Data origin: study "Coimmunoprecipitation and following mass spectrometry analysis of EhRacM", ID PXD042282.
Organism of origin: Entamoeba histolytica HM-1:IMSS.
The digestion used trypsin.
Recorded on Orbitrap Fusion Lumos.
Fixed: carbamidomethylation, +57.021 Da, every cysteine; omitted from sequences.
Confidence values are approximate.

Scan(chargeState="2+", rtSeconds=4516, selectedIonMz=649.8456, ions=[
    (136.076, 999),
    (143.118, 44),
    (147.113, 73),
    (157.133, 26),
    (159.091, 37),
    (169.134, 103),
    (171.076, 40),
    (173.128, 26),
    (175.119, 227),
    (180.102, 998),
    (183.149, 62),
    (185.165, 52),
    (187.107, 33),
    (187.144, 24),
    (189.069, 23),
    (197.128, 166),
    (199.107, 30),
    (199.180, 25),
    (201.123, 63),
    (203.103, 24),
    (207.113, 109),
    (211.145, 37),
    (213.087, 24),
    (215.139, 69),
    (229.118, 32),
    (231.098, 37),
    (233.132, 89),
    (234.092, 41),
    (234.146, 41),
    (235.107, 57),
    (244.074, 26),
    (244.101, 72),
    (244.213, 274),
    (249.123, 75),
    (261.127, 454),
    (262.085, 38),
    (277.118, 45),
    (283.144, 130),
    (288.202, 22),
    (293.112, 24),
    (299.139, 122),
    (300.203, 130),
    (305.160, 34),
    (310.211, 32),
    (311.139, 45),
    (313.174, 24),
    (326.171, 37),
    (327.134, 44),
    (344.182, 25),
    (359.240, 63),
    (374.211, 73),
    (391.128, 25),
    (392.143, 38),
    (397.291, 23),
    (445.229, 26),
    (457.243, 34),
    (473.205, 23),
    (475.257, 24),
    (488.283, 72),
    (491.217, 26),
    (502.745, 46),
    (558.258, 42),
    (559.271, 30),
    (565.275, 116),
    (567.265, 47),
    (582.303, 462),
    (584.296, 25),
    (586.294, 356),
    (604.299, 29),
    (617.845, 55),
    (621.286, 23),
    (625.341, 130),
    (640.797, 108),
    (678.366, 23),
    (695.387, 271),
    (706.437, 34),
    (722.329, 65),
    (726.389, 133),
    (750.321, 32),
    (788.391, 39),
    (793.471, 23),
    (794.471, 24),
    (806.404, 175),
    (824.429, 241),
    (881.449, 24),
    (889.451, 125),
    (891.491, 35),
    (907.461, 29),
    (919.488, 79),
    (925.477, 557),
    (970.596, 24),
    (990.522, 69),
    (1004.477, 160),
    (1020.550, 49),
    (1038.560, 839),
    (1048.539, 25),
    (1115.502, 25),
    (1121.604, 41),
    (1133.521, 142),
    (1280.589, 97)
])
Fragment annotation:
mz,ion
175.119,y1+
582.303,y4+
695.387,y5+
824.429,y6+
925.477,y7+
1038.560,y8+
261.127,b2+
374.211,b3+
475.257,b4+
604.299,b5+
305.160,y2-NH3+
565.275,y4-NH3+
678.366,y5-NH3+
907.461,y7-H2O+
1020.550,y8-H2O+
1121.604,y9-CH4SO+
584.296,y9-H2O++
197.128,b2-CH4SO+
310.211,b3-CH4SO+
457.243,b4-H2O+
586.294,b5-H2O+
233.132,a2+
617.845,precursor-CH4SO++
183.149,internal IP-CO
187.144,internal LT-CO
203.103,internal TE-CO
211.145,internal IP
213.087,internal TE-H2O
215.139,internal LT
231.098,internal TE
283.144,internal YF-CO
311.139,internal YF
326.171,internal LTE-H2O
344.182,internal LTE
491.217,internal M[Oxidation]LTE
136.076,imm Y
Peptide call: LM[Oxidation]LTEIPYFR - high, 99%
Calculated mass: 1297.6740 Da | Explained intensity: 55% | Bonds covered: 6 of 9 | Source protein: Zinc finger protein, putative (EHI_126220, C4LW07) | Organism: Entamoeba histolytica | Residues the ladder does not order: L1-M2, P7-F9
Probably mixed in: KLYEGTGGIAYYFEDYTHEALR, charge 4, m/z 649.82; its peaks: y2+ 288.202, y3+ 359.240, y4+ 488.283, y5+ 625.341, y6+ 726.389, b8+ 806.404, y7+ 889.451, b9+ 919.488, b10+ 990.522, y8+ 1004.477, y9+ 1133.521, y10+ 1280.589